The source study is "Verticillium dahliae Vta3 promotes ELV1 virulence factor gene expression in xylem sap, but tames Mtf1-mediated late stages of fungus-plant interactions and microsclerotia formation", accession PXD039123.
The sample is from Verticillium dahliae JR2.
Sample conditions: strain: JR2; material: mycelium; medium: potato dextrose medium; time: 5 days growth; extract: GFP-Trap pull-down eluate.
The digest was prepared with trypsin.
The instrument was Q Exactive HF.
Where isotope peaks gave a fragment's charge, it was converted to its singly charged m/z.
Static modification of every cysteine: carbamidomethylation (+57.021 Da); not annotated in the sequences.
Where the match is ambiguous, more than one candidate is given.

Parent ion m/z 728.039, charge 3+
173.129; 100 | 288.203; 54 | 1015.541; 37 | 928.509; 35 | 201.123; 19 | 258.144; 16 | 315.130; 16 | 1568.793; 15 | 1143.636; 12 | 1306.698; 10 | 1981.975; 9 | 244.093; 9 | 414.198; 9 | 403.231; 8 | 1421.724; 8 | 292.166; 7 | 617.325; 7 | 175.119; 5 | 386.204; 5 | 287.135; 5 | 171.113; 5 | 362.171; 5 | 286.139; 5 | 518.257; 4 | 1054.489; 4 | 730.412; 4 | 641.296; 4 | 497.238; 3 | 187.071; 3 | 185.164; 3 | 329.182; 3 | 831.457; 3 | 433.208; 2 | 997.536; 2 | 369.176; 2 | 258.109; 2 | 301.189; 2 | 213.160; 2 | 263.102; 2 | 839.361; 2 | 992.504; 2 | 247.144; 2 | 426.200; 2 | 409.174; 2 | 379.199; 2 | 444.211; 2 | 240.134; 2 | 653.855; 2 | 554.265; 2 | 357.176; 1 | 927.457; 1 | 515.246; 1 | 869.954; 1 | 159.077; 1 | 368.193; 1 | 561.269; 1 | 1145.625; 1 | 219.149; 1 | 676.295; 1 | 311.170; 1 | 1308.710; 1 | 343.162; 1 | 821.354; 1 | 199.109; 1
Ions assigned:
175.119 y1
288.203 y2
403.231 y3
518.257 y4
617.325 y5
730.412 y6
831.457 y7
928.509 y8
1015.541 y9
1143.636 y10
1306.698 y11
653.855 y11²⁺
1421.724 y12
1568.793 y13
869.954 y15²⁺
1981.975 y18
201.123 b2
258.144 b3
329.182 b4
444.211 b5
515.246 b6
386.204 y3-NH3
997.536 y9-H2O
240.134 b3-H2O
311.170 b4-H2O
426.200 b5-H2O
497.238 b6-H2O
173.129 a2
301.189 a4
159.077 int. AD-CO
171.113 int. LG
185.164 int. LV-CO
187.071 int. AD
199.109 int. PT
213.160 int. LV
219.149 int. VF-CO
244.093 int. GAD
247.144 int. VF
258.109 int. ADA
263.102 int. FD
286.139 int. DAV
292.166 int. YK
315.130 int. GADA
357.176 int. LGAD
362.171 int. VFD
379.199 int. YKS
433.208 int. DAVF
554.265 int. FDYK
Matches:
#1 SLGADAVFDYKSPTLVDDIR: 0.99
Monoisotopic mass: 2181.0954 Da; Bonds covered: 18 of 19; Source protein: Enoyl reductase (ER) domain-containing protein (BJF96_g8465, A0A2J8CT75); Protein positions: 197-216; Order taken from the database: S1-L2